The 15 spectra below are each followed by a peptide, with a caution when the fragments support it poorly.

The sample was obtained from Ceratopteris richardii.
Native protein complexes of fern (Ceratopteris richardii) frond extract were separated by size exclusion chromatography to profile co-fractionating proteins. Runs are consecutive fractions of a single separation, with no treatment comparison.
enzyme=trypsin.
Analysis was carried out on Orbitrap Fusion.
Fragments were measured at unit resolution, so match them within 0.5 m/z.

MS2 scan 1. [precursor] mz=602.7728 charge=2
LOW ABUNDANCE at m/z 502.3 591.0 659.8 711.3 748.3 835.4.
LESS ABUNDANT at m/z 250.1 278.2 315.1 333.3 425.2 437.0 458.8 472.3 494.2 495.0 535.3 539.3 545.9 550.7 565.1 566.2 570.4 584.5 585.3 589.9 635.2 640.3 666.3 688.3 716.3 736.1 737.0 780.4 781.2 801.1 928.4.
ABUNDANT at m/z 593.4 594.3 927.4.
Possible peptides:
- NYFNTAGFDR - firm
Calculated mass: 1203.5309 Da; Taxon: Ceratopteris richardii
Labelled peaks:
  593.4 parent-H2O^2
  927.4 y8
  780.4 y7
  928.4 y8 M+1
  425.2 b3
  494.2 y4
  250.1 a2
  565.1 y5
  781.2 y7 M+1
  666.3 y6
  539.3 b4
  278.2 b2
  545.9 y9^2
  640.3 b5
  711.3 b6

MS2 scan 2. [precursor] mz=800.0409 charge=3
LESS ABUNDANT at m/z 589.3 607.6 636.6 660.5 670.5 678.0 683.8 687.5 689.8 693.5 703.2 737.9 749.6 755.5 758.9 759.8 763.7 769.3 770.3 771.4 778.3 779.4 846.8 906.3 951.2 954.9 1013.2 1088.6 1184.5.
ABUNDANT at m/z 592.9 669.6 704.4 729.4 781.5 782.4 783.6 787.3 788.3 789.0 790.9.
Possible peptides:
- QTWHFDPSAGSPADIQAVDEAR - good
Calculated mass: 2397.0986 Da; Taxon: Ceratopteris richardii
Labelled peaks:
  592.9 y11^2
  589.3 y5
  1184.5 y11
  749.6 b14^2
  954.9 b18^2
  607.6 b11^2
  636.6 y12^2

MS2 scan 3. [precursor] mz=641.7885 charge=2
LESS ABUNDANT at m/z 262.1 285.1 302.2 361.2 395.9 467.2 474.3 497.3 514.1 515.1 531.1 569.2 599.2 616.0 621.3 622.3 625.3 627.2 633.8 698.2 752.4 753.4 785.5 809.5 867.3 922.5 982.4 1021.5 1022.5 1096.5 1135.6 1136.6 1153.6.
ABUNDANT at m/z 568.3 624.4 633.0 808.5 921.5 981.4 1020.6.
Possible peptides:
- WDNDLATYER - firm
Calculated mass: 1281.5626 Da; Taxon: Ceratopteris richardii
Labelled peaks:
  633.0 parent-H2O^2
  568.3 y4
  981.4 y8
  752.4 y6
  514.1 b4-NH3
  467.2 y3
  982.4 y8 M+1
  698.2 b6-NH3
  621.3 y5-H2O
  627.2 b5-NH3
  867.3 y7
  569.2 y4 M+1
  531.1 b4
  302.2 b2
  753.4 y6 M+1
  515.1 b4-NH3 M+1
  1096.5 y9

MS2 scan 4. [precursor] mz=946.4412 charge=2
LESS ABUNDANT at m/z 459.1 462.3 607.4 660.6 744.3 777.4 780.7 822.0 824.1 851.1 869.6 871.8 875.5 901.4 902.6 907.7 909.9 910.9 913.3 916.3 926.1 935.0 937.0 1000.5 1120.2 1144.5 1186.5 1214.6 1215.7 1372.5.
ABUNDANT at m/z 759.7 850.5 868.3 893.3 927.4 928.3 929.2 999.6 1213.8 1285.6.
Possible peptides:
- SQESDMSQPPVVSPFEK - good
Calculated mass: 1890.8669 Da; Taxon: Ceratopteris richardii
Labelled peaks:
  999.6 y9
  893.3 b8
  1285.6 b12
  1000.5 y9 M+1
  937.0 parent-H2O^2
  902.6 y8
  607.4 y5
  875.5 b8-H2O
  1372.5 b13
  1186.5 b11

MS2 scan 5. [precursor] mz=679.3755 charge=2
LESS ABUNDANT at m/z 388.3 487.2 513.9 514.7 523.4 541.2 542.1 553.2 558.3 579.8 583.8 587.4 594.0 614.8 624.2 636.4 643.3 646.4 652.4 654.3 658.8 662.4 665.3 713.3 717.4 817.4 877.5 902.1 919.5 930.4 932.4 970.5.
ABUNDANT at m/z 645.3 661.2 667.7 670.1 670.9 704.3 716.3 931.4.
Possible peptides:
- LAELGSAASAVAAAR - firm
Calculated mass: 1356.7361 Da; Taxon: Ceratopteris richardii
Labelled peaks:
  670.1 parent-H2O^2
  716.3 y8
  931.4 y11
  645.3 y7
  388.3 y4
  713.3 b8
  487.2 y5
  970.5 b11
  932.4 y11 M+1
  558.3 y6
  587.4 y13^2
  646.4 y7 M+1
  553.2 b6-H2O
  624.2 b7-H2O
  717.4 y8 M+1

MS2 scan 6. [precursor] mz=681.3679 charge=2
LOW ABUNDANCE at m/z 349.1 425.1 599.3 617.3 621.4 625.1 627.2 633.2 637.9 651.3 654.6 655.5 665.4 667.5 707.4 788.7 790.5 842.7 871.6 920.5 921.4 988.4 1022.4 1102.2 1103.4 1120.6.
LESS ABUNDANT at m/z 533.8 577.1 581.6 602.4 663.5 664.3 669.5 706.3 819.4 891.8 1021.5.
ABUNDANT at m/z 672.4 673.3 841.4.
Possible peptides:
- QLVTTIEDISSR - firm
Calculated mass: 1360.7198 Da; Taxon: Ceratopteris richardii
Labelled peaks:
  672.4 parent-H2O^2
  706.3 y6
  1021.5 y9
  819.4 y7
  920.5 y8
  1120.6 y10
  1022.4 y9 M+1
  707.4 y6 M+1
  425.1 b4-NH3
  617.3 y11^2
  349.1 y3

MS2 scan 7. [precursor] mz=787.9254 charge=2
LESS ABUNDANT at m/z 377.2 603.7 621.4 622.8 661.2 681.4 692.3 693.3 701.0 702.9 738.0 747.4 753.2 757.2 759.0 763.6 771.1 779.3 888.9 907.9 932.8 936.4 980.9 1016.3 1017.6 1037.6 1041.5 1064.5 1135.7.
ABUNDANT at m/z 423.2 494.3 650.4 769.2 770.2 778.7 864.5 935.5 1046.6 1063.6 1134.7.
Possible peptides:
- EPTLAQATLDGFLAK - good
Calculated mass: 1573.8352 Da; Taxon: Ceratopteris richardii
Labelled peaks:
  1063.6 y10
  423.2 b4-H2O
  935.5 y9
  864.5 y8
  494.3 b5-H2O
  1134.7 y11
  778.7 parent-H2O^2
  650.4 y6
  693.3 b7-H2O
  1064.5 y10 M+1
  1135.7 y11 M+1
  936.4 y9 M+1

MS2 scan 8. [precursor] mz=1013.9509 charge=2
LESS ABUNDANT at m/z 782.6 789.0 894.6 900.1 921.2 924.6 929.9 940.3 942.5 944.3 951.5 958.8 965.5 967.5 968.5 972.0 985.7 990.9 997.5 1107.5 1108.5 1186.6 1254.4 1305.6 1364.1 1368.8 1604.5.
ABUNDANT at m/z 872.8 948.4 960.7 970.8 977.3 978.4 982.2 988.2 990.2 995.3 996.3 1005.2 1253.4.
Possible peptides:
- VSTGNSLDM(+15.99)TPQDEEM(+15.99)IK - tentative
Labelled peaks:
  1253.4 y10
  1254.4 y10 M+1
  921.2 b9

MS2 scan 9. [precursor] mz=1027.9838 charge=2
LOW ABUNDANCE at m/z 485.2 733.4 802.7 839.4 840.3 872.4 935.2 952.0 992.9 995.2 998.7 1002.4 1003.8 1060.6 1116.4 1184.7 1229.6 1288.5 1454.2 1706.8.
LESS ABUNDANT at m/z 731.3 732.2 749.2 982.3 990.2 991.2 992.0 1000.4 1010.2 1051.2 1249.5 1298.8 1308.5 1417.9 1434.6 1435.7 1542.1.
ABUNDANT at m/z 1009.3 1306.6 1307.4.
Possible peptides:
- YLTNEQPAESDMEVVTTK - good
Calculated mass: 2053.9514 Da; Taxon: Ceratopteris richardii
Labelled peaks:
  1306.6 y12
  1307.4 y12 M+1
  1009.3 y9
  749.2 b6
  1434.6 y13
  1435.7 y13 M+1
  1010.2 y9 M+1
  731.3 b6-H2O
  839.4 y15^2
  1706.8 b15
  1116.4 b10-NH3
  1288.5 y12-H2O

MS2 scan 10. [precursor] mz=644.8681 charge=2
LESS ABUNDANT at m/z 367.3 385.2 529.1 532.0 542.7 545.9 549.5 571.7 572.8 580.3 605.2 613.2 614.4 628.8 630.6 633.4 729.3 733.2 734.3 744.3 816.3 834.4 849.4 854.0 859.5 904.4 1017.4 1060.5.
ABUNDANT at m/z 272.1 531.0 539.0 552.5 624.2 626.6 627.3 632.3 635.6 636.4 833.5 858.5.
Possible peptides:
- VVSVAVTTM(+15.99)LPR - firm
Calculated mass: 1287.7221 Da; Taxon: Ceratopteris richardii
Labelled peaks:
  635.6 parent-H2O^2
  833.5 y7
  272.1 y2
  734.3 y6
  904.4 y8 or b9
  545.9 y10^2
  834.4 y7 M+1
  1017.4 b10
  385.2 b4 or y3

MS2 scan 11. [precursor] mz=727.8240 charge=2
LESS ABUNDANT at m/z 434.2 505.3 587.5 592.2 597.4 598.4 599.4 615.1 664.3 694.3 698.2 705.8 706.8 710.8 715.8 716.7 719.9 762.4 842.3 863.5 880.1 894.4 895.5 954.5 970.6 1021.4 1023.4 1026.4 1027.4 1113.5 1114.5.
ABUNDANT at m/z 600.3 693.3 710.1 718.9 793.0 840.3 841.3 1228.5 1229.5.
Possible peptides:
- (+42.01)-M(+15.99)ELESMELSAEK - good
Calculated mass: 1453.6316 Da; Taxon: Ceratopteris richardii
Labelled peaks:
  718.9 parent-H2O^2
  894.4 y8
  434.2 y4
  1023.4 y9
  895.5 y8 M+1
  1021.4 b8

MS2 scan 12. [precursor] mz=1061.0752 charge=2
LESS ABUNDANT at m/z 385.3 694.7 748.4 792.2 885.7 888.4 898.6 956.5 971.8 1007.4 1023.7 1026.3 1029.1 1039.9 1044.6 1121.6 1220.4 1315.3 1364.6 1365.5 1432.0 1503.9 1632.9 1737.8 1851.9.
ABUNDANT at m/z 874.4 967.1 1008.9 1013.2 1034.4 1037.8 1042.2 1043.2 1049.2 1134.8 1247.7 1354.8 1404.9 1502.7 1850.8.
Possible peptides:
- VYGAVEPTAVFIPLTQM(+15.99)LR - tentative
Labelled peaks:
  874.4 y7
  1502.7 y13
  1134.8 y9
  1247.7 b12
  1503.9 y13 M+1
  888.4 b9
  694.7 y12-H2O^2

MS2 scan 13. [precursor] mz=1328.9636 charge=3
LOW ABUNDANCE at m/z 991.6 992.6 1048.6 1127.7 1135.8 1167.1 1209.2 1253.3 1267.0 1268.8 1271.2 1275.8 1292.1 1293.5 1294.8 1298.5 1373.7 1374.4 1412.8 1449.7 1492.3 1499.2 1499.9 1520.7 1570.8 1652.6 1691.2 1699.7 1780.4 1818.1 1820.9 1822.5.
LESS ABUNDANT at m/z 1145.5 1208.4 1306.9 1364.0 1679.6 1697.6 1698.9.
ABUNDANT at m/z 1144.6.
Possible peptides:
- LNTSTSDPDAGTVNPVQPSEPIISDSSQVQEDAISTER - good
Calculated mass: 3983.8720 Da; Taxon: Ceratopteris richardii
Labelled peaks:
  1144.6 y21^2
  1306.9 y24^2
  1697.6 b17
  1208.4 y22^2
  1679.6 b17-H2O
  1364.0 y25^2
  1492.3 y28^2
  1268.8 b25^2
  1449.7 y13
  1373.7 b14
  1048.6 y9
  1275.8 y11

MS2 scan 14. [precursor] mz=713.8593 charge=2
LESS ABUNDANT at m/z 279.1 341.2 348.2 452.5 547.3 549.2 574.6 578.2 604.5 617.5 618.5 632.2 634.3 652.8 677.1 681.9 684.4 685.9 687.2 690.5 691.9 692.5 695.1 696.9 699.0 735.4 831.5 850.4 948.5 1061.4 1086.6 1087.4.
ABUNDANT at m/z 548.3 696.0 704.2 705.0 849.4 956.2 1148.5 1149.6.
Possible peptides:
- MSFLVNTSPFAGR - firm
Calculated mass: 1425.7075 Da; Taxon: Ceratopteris richardii
Labelled peaks:
  705.0 parent-H2O^2
  849.4 y8
  547.3 y5
  948.5 y9
  735.4 y7
  634.3 y6
  578.2 b5
  850.4 y8 M+1
  348.2 b3-H2O
  1061.4 y10

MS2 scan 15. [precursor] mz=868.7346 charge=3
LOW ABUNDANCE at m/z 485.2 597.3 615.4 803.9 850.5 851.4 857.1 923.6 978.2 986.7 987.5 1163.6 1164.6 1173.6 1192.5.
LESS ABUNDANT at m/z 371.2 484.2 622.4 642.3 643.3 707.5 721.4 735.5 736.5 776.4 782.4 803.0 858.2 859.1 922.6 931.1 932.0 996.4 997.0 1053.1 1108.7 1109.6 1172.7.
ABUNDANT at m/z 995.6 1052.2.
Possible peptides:
- EMQLLEQQYGFMTSEHQYVSR - good
Calculated mass: 2603.1785 Da; Taxon: Ceratopteris richardii
Labelled peaks:
  995.6 y16^2
  1052.2 y17^2
  931.1 y15^2
  1108.7 y18^2
  371.2 b3-H2O
  803.0 y13^2
  782.4 y19^3
  484.2 b4-H2O
  721.4 y12^2
  1172.7 y19^2
  986.7 y16-H2O^2
  597.3 b5-H2O
  615.4 b5